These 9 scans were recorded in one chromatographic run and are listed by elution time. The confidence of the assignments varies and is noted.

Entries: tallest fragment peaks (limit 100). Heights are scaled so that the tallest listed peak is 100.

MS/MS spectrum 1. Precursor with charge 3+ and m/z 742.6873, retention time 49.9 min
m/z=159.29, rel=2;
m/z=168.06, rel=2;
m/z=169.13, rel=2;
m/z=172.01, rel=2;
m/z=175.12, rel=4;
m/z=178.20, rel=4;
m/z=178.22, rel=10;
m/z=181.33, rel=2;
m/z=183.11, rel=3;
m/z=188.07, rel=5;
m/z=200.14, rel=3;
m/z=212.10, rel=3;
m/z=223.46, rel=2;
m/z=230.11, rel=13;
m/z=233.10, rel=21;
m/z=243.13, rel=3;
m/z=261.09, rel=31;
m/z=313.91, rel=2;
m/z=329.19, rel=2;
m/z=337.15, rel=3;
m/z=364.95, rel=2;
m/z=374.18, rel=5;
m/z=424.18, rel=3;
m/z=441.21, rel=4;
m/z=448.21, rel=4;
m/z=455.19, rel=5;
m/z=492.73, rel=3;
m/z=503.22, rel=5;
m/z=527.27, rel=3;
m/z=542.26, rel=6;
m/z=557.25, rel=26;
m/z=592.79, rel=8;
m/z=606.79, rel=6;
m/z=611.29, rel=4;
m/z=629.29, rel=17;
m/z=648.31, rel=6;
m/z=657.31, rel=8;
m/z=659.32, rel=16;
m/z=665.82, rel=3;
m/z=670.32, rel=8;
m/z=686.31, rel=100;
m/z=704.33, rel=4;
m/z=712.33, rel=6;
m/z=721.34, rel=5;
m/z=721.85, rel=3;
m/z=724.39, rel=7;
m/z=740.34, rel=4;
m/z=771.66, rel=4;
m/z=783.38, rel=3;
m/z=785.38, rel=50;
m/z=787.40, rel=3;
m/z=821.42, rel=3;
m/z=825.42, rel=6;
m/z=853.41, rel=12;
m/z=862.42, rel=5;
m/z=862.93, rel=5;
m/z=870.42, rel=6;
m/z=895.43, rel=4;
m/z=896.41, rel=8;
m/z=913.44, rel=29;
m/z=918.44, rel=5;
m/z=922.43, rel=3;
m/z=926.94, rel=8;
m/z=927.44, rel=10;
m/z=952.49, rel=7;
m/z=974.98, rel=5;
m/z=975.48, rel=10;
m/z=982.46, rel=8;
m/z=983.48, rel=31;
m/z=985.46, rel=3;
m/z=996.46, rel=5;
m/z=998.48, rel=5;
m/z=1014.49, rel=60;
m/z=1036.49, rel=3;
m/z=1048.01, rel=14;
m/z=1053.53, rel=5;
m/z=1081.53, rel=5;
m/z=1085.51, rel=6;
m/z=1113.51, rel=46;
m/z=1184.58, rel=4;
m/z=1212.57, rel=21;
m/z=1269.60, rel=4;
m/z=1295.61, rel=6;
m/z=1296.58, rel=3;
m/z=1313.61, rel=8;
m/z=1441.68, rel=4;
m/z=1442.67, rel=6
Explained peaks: no ion series assigned
Candidates, best first: unassigned

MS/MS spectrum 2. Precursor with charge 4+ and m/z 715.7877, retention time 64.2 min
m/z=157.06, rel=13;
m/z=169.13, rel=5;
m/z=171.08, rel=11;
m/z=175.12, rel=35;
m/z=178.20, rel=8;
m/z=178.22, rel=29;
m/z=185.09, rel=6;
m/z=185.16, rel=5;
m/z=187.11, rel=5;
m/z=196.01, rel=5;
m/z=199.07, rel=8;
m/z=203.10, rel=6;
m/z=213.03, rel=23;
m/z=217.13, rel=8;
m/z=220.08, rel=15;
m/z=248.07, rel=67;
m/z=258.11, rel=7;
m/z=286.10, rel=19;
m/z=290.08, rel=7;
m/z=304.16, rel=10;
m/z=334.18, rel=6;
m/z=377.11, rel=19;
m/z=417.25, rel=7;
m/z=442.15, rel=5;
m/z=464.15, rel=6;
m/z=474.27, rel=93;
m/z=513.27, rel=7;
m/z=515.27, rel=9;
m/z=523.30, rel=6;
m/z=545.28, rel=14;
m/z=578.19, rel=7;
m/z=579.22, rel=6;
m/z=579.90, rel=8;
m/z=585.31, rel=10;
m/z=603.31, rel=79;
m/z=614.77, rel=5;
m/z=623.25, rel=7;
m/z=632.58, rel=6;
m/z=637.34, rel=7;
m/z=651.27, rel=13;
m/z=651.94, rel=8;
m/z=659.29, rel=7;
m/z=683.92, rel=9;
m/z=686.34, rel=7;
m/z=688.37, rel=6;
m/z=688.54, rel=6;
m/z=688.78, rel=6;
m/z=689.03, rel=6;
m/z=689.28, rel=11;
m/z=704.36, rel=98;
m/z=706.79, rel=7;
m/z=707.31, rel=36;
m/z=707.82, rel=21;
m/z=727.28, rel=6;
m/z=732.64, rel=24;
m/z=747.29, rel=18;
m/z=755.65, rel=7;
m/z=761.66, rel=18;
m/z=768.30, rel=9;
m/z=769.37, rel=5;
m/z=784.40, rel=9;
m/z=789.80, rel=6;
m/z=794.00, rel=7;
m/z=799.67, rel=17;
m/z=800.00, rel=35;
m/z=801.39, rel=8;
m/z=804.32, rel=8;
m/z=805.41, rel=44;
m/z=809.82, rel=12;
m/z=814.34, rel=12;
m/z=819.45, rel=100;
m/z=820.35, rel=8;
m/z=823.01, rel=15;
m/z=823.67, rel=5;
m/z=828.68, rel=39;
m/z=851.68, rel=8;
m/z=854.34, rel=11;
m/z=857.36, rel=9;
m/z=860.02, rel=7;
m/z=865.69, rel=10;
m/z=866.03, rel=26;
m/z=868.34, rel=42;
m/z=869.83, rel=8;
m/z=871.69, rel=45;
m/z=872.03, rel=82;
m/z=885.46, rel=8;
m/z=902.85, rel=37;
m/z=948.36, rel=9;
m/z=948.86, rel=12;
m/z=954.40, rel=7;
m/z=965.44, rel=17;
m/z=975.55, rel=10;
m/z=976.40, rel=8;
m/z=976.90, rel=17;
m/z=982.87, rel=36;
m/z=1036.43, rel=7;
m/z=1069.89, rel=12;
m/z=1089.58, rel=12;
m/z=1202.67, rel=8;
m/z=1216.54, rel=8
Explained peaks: no ion series assigned
Candidates, best first: no peptide assigned

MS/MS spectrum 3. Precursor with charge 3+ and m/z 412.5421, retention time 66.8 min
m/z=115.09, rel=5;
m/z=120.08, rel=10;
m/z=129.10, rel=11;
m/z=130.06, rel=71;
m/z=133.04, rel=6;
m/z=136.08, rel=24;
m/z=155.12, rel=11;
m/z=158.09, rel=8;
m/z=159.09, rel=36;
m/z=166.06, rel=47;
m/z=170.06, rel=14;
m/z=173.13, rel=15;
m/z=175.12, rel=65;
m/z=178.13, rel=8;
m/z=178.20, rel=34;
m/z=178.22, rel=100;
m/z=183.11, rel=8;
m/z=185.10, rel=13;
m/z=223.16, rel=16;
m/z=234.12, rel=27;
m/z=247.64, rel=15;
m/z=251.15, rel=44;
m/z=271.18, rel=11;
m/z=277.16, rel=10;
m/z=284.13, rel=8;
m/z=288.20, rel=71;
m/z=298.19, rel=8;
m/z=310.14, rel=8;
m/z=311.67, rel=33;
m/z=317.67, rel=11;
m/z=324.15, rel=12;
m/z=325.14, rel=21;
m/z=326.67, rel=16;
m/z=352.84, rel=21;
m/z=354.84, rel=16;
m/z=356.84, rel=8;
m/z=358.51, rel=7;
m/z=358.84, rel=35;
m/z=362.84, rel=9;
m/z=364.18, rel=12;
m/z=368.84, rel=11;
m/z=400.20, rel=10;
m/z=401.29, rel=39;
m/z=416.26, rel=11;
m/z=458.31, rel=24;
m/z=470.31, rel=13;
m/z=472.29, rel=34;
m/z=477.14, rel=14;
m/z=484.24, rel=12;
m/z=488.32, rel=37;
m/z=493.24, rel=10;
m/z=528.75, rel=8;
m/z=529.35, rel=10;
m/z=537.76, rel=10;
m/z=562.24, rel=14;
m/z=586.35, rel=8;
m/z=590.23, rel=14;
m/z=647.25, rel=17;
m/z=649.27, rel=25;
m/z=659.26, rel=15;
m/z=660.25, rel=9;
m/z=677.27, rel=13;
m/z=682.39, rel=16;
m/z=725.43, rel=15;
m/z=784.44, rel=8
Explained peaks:
158.09 y1-17
159.09 W immonium
175.12 y1
223.16 a2
251.15 b2
271.18 y2-17
288.20 y2
400.20 y7^2
401.29 y3
470.31 y4-18
484.24 y8-18^2
488.32 y4
493.24 y8^2
562.24 a4
590.23 b4
649.27 a5
659.26 b5-18
677.27 b5
Candidates, best first: {"IHWESASLLR with an aluminium ion in place of three protons (+23.958 Da); the site is not settled": "90%"}

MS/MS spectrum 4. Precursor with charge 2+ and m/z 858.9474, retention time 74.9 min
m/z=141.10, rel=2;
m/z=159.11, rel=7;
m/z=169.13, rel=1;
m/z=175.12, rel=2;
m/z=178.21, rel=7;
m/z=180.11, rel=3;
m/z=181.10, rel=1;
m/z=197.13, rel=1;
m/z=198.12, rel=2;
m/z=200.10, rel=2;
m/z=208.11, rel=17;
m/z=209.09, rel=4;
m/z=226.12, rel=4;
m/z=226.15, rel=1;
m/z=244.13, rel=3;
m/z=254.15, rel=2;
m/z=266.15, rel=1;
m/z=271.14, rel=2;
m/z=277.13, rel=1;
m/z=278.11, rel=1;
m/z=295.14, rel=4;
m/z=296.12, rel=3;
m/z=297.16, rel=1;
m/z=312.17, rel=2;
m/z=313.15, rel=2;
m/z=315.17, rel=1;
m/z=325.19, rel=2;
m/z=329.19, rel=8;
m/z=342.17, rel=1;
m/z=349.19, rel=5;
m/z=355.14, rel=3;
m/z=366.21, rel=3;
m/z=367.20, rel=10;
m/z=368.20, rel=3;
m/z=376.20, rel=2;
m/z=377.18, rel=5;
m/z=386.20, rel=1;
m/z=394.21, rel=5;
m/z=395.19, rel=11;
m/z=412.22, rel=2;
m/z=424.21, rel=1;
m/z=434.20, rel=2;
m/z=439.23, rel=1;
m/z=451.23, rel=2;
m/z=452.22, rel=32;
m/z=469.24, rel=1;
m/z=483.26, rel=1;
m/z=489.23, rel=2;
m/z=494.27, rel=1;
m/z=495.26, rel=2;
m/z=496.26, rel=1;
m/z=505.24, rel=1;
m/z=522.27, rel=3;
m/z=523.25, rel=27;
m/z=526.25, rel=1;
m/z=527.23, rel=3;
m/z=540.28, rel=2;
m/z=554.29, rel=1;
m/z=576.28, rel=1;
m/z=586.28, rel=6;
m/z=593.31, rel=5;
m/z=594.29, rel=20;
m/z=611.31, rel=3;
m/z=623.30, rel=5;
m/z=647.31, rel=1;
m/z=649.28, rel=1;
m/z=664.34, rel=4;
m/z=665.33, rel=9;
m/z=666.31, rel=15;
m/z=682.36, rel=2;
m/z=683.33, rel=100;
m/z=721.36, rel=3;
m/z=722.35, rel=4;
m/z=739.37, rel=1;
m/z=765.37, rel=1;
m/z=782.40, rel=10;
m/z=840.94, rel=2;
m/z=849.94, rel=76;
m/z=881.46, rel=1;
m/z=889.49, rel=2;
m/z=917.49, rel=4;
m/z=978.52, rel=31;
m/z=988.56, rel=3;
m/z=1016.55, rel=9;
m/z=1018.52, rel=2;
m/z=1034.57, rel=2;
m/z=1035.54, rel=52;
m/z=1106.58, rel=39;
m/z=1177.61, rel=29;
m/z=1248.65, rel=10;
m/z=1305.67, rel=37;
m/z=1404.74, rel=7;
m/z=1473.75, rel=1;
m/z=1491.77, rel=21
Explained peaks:
169.13 internal PV-28
175.12 y1
197.13 internal PV
198.12 a2
200.10 internal GAA
208.11 b2-18
209.09 b2-17
226.12 b2
244.13 internal SVG
254.15 internal GPV
271.14 internal GAAA
295.14 b3-18
296.12 b3-17
297.16 internal AAGP
312.17 y3-17
313.15 b3
315.17 internal SVGA
325.19 internal AGPV
329.19 y3
355.14 internal PPC(cam)
394.21 b4-18
395.19 b4-17
412.22 b4
451.23 b5-18
452.22 b5-17
469.24 b5
483.26 internal PSVGAA
489.23 y4
522.27 b6-18
523.25 b6-17
540.28 b6
586.28 y5
593.31 b7-18
594.29 b7-17
611.31 b7
664.34 b8-18
665.33 b8-17
666.31 y6-17
682.36 b8
683.33 y6
721.36 b9-18
722.35 b9-17
739.37 b9
765.37 y7-17
782.40 y7
849.94 precursor-18^2
881.46 y8
917.49 b11-18
978.52 y9
1016.55 b12-18
1018.52 y10-17
1034.57 b12
1035.54 y10
1106.58 y11
1177.61 y12
1248.65 y13
1305.67 y14
1404.74 y15
1491.77 y16
Candidates, best first: {"QPSVGAAAGPVVPPC(cam)PGR": "99%"}
Elemental formula: C74H121N23O22S
Calculated monoisotopic mass: 1715.8777 Da
Precursor error: +1.5 ppm
Order taken from the database: Q1-P2, P16-G17

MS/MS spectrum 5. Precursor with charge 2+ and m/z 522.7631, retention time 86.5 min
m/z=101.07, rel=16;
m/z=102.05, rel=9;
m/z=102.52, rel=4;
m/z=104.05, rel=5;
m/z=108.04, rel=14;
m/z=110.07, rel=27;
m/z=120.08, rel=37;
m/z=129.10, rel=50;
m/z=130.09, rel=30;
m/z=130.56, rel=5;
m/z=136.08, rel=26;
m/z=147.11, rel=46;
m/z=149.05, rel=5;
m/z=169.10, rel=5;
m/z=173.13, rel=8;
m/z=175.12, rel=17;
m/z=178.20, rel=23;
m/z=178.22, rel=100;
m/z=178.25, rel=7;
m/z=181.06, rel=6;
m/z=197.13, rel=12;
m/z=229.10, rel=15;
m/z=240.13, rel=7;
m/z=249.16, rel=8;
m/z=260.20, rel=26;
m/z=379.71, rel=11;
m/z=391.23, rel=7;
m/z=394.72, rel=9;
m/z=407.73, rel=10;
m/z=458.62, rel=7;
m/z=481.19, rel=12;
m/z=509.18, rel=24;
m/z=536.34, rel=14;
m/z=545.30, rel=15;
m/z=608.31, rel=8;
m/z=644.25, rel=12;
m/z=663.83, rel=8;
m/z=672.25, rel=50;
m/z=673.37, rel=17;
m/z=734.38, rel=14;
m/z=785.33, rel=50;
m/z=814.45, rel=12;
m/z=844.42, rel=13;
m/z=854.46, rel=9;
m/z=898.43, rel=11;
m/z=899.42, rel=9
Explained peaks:
110.07 H immonium
129.10 y1-18
130.09 y1-17
136.08 Y immonium
147.11 y1
229.10 a2
260.20 y2
394.72 y6^2
481.19 a4
509.18 b4
536.34 y4
644.25 a5
672.25 b5
785.33 b6
898.43 b7
Candidates, best first: {"C(pyrocam)IDHYILK": "70%"}

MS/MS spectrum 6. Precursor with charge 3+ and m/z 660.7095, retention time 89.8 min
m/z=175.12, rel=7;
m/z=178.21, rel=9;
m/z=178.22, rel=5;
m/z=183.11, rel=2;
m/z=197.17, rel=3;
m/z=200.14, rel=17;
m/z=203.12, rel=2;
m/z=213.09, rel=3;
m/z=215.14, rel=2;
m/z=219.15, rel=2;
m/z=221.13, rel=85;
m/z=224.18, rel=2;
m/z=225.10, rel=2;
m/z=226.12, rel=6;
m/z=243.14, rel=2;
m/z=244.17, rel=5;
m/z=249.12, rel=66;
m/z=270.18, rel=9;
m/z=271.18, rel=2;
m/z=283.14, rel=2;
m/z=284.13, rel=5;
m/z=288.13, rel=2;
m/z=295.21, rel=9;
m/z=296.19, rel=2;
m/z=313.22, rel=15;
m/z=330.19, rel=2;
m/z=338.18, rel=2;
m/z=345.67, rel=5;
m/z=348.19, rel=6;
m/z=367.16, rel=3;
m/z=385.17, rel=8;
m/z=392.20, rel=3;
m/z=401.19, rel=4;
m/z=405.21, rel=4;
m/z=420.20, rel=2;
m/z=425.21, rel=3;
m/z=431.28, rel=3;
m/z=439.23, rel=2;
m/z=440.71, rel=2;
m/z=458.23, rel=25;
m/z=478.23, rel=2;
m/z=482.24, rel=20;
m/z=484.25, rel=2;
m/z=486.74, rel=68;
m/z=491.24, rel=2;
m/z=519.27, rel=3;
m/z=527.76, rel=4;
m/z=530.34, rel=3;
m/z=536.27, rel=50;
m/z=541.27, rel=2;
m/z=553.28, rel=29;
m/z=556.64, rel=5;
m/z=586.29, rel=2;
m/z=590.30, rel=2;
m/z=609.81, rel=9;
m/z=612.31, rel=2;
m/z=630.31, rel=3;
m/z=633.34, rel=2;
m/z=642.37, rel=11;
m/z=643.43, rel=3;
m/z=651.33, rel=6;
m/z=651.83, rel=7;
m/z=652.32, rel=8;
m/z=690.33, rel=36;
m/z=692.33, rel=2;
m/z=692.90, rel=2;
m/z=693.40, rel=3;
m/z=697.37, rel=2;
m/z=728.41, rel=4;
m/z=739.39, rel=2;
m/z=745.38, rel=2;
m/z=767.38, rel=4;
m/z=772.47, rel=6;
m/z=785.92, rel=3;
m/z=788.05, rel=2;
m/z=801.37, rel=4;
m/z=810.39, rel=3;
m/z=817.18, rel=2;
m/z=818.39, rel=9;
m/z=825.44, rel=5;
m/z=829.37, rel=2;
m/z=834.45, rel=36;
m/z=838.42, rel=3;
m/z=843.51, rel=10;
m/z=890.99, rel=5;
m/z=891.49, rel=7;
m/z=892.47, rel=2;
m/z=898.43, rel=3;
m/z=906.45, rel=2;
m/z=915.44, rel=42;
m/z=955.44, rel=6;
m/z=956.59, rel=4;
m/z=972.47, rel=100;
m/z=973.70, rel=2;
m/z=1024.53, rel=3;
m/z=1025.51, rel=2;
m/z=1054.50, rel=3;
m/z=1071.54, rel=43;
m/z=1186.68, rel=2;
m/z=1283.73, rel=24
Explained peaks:
175.12 y1
183.11 b2-17
200.14 b2
295.21 b3-18
296.19 b3-17
313.22 b3
431.28 y3
530.34 y4
556.64 y15^3
642.37 y11^2
643.43 y5
728.41 y13^2
772.47 y6
785.92 y14^2
834.45 y15^2
843.51 y7
890.99 y16^2
891.49 y16^2 13C
956.59 y8
1024.53 b10
1186.68 y10
1283.73 y11
Candidates, best first: {"AKLPDATPTELAELVNK(me)R": "85%"}
Elemental formula: C87H150N24O28
Calculated monoisotopic mass: 1979.1051 Da
Precursor error: +0.8 ppm
Order taken from the database: A1-K2, A6-T7, T9-E10, N16-K17

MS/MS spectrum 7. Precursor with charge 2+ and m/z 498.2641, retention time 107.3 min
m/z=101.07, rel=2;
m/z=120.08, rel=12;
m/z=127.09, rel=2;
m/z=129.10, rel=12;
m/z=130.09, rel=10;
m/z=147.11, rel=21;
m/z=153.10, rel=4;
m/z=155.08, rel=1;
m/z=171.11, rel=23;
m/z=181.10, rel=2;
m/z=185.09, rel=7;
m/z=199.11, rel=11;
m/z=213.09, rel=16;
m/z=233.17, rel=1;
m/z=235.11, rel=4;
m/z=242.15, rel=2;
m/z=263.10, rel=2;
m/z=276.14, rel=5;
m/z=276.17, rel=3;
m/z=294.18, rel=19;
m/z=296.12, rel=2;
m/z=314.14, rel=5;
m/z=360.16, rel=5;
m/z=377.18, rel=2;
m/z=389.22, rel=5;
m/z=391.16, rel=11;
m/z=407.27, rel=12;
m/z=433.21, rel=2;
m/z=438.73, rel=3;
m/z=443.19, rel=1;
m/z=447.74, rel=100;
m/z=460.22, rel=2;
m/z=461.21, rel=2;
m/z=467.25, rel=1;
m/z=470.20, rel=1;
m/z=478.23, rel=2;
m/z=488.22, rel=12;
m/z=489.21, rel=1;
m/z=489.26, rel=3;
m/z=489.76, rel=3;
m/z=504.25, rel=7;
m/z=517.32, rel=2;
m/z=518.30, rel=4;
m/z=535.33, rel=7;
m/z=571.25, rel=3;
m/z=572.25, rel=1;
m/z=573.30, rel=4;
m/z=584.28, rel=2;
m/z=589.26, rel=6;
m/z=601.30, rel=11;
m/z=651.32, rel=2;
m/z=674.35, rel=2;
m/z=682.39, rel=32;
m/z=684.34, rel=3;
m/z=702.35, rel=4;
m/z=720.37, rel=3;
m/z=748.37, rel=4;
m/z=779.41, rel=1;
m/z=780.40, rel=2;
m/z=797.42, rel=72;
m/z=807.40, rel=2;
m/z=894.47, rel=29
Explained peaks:
101.07 Q immonium
120.08 F immonium
129.10 y1-18
130.09 y1-17
147.11 y1
171.11 a2
181.10 b2-18
185.09 internal PD-28
199.11 b2
213.09 internal PD
235.11 internal DF-28
242.15 internal QL
263.10 internal DF
276.14 internal FQ
276.17 y2-18
294.18 y2
296.12 b3-18
314.14 b3
360.16 internal PDF
389.22 internal FQL
391.16 internal DFQ
407.27 y3
433.21 a4
438.73 y7-18^2
443.19 b4-18
447.74 y7^2
461.21 b4
488.22 internal PDFQ
489.26 precursor-18^2
489.76 precursor-18^2 13C
504.25 internal DFQL
517.32 y4-18
518.30 y4-17
535.33 y4
571.25 b5-18
589.26 b5
601.30 internal PDFQL
674.35 a6
682.39 y5
684.34 b6-18
702.35 b6
748.37 internal PDFQLF
779.41 y6-18
780.40 y6-17
797.42 y6
894.47 y7
Candidates, best first: {"TPDFQLFK": "99%"}
Elemental formula: C48H70N10O13
Calculated monoisotopic mass: 994.5124 Da
Precursor error: +1.3 ppm
Order taken from the database: none

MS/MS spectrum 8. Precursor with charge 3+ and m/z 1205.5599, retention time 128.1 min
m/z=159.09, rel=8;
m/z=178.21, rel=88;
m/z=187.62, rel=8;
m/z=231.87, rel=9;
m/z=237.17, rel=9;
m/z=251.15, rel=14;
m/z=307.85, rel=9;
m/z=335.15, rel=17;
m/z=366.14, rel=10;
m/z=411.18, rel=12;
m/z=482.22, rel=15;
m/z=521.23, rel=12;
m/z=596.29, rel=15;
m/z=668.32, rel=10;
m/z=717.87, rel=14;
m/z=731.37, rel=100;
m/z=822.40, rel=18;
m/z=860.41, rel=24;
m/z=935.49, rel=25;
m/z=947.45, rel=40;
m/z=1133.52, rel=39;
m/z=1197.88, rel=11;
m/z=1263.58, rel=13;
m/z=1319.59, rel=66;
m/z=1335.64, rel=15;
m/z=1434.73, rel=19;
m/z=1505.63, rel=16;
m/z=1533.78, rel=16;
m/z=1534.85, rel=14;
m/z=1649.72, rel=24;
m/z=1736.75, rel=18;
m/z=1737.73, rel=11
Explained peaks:
159.09 W immonium
251.15 b2
335.15 y2
411.18 b3
482.22 b4
521.23 y3
668.32 b13^2
717.87 b14^2
731.37 y5
822.40 b8
860.41 y6
935.49 b9
947.45 y7
1133.52 y8
1319.59 y10
1335.64 b13
1434.73 b14
1533.78 b15
1649.72 y13
1736.75 y14
Candidates, best first: {"LHC(cam)APGSVLGNTQVVESQSGSWGEWSEPLWC(cam)R at M+1": "99%"}
Elemental formula: C157H233N45O50S2
Calculated monoisotopic mass: 3612.6514 Da
Order taken from the database: L1-H2, P5-V8, G10-Q13, E16-Q18, G20-W22, G23-E24, P28-L29, C31-R32

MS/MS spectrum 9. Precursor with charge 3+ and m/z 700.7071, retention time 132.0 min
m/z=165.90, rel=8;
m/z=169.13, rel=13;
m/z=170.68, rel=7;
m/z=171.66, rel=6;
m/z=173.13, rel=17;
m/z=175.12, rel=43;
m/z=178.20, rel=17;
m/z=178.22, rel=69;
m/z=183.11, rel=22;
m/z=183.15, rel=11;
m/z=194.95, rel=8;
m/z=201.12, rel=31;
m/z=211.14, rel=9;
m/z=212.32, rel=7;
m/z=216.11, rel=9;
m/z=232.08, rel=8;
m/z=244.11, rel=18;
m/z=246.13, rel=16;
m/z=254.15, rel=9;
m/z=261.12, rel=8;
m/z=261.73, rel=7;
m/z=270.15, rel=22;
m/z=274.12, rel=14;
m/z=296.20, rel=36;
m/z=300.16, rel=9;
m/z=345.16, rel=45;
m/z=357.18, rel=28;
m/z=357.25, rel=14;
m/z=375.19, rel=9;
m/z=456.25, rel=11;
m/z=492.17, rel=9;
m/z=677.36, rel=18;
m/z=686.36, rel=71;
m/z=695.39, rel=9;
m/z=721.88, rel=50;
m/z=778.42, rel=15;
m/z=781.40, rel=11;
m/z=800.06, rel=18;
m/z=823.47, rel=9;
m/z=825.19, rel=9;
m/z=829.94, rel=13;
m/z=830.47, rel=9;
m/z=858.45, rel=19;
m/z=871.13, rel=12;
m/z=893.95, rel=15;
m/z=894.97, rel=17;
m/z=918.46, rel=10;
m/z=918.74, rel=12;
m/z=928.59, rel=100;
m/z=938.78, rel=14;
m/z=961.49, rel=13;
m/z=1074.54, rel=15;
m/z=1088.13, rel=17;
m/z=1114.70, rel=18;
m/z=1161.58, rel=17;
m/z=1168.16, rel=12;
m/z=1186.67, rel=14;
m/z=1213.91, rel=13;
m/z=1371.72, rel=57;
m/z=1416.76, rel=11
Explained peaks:
173.13 a2
175.12 y1
183.11 b2-18
201.12 b2
296.20 b3-18
345.16 internal LAC(cam)
677.36 y11-18^2
686.36 y11^2
721.88 y12^2
778.42 y13^2
781.40 y5
858.45 y14^2
893.95 y15^2
918.46 y6
1074.54 y8
1161.58 y9
1371.72 y11
Candidates, best first: {"VTLAC(cam)LAPLSGVHFQLW(diox)R": "85%"}
Elemental formula: C96H150N26O25S
Calculated monoisotopic mass: 2099.0986 Da
Precursor error: +0.4 ppm
Order taken from the database: V1-T2, P8-L9, G11-V12, F14-W17

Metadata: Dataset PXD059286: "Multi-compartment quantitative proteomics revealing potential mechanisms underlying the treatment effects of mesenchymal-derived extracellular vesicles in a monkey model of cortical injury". Species of origin: Macaca mulatta. High Select depletion of abundant plasma proteins, detergent-cocktail extraction, precipitation and on-pellet trypsin digestion (SEPOD); nano-LC on 65 cm CSH C18 column, 180 min gradient, Orbitrap Fusion Lumos DDA, 240k MS1, HCD MS2 in Orbitrap. Conditions of this sample: material: depleted plasma; health: cortical injury of primary motor cortex; time: 14 days after injury (before second infusion). Digest: trypsin. Instrument: Orbitrap Fusion Lumos; fragmentation: HCD.